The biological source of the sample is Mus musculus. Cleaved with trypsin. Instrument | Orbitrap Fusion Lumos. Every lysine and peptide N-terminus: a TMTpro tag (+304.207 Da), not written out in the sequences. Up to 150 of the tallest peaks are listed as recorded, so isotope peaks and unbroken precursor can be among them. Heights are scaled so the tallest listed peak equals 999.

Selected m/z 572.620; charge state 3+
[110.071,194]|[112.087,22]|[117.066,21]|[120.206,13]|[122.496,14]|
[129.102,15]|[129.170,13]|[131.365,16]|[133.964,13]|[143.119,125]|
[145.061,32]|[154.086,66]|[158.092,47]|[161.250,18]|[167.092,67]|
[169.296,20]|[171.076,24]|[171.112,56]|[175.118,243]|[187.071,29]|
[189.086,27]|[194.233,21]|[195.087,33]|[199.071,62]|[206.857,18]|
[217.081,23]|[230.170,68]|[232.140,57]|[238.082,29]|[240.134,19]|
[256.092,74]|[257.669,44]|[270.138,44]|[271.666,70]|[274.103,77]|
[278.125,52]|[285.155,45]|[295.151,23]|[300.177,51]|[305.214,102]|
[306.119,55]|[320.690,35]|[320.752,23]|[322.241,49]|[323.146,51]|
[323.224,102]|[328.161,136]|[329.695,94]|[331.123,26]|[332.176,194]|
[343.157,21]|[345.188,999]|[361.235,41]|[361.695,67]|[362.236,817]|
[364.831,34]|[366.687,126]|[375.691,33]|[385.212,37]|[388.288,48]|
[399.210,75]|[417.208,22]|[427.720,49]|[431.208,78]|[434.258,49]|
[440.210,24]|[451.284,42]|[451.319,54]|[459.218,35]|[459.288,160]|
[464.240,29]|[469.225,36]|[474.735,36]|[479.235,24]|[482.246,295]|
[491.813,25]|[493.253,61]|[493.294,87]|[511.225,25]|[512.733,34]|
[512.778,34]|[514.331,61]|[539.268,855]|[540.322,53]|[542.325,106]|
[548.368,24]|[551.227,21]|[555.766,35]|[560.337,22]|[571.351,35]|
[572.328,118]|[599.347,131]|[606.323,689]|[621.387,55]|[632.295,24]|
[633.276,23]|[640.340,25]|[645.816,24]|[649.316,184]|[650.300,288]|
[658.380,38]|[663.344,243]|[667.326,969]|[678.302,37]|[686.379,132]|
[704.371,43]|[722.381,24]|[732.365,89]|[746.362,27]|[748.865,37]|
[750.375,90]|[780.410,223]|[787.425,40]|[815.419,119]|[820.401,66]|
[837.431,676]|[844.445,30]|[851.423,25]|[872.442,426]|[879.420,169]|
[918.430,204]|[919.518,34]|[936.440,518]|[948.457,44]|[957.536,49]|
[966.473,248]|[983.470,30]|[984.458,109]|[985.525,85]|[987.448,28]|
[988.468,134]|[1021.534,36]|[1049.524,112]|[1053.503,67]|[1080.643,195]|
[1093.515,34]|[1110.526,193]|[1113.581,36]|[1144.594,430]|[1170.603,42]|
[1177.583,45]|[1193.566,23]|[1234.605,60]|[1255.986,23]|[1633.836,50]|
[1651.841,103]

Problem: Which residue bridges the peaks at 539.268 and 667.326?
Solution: The residue matching the gap of 128.058 is glutamine (Q), residue mass 128.059.

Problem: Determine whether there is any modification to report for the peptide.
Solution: Yes. The peptide carries the following: oxidation on M3 and oxidation on P12.

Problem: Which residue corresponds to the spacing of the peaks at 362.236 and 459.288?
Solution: Delta = 97.052; match: proline (P) (residue mass 97.053).

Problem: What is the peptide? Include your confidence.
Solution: GPM[+15.9949]GSEGIQGHP[+15.9949]GR
Chance of being right: 85%
Close rivals: anything else, probability 15%

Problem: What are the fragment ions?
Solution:
* 175.118 = y1
* 232.140 = y2
* 345.188 = y3
* 482.246 = y4
* 539.268 = y5
* 270.138 = y5(2+)
* 667.326 = y6
* 780.410 = y7
* 837.431 = y8
* 966.473 = y9
* 1053.503 = y10
* 1110.526 = y11
* 555.766 = y11(2+)
* 362.236 = b1
* 459.288 = b2
* 606.323 = b3
* 663.344 = b4
* 750.375 = b5
* 879.420 = b6
* 936.440 = b7
* 1049.524 = b8
* 1177.583 = b9
* 1234.605 = b10
* 158.092 = y1-NH3
* 328.161 = y3-NH3
* 650.300 = y6-NH3
* 820.401 = y8-NH3
* 948.457 = y9-H2O
* 474.735 = y9-H2O(2+)
* 1193.566 = y12-CH4SO
* 542.325 = b3-CH4SO
* 599.347 = b4-CH4SO
* 686.379 = b5-CH4SO
* 732.365 = b5-H2O
* 815.419 = b6-CH4SO
* 872.442 = b7-CH4SO
* 918.430 = b7-H2O
* 985.525 = b8-CH4SO
* 1113.581 = b9-CH4SO
* 1170.603 = b10-CH4SO
* 722.381 = a5
* 851.423 = a6
* 1021.534 = a8
* 117.066 = internal GS-CO
* 143.119 = internal GI-CO
* 145.061 = internal GS
* 167.092 = internal GH-CO
* 171.076 = internal P[+15.9949]G
* 171.112 = internal GI
* 187.071 = internal EG
* 189.086 = internal SE-CO
* 195.087 = internal GH
* 199.071 = internal SE-H2O
* 217.081 = internal SE
* 256.092 = internal GSE-H2O
* 274.103 = internal GSE
* 323.146 = internal QGH
* 331.123 = internal GSEG
* 110.071 = imm H
* 112.087 = imm R-NH3
* 305.214 = whole tag

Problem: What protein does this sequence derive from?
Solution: Type IV collagen alpha 6 chain (Col4a6, Q9ESQ1), residues 300 to 313.

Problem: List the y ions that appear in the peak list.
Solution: y1, y2, y3, y4, y5, y6, y7, y8, y9, y10 and y11.

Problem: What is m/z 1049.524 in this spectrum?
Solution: You are looking at b8 at m/z 1049.524, which corresponds to the first 8 residues (GPMGSEGI), charge 1+.

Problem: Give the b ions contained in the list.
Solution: b1, b2, b3, b4, b5, b6, b7, b8, b9 and b10.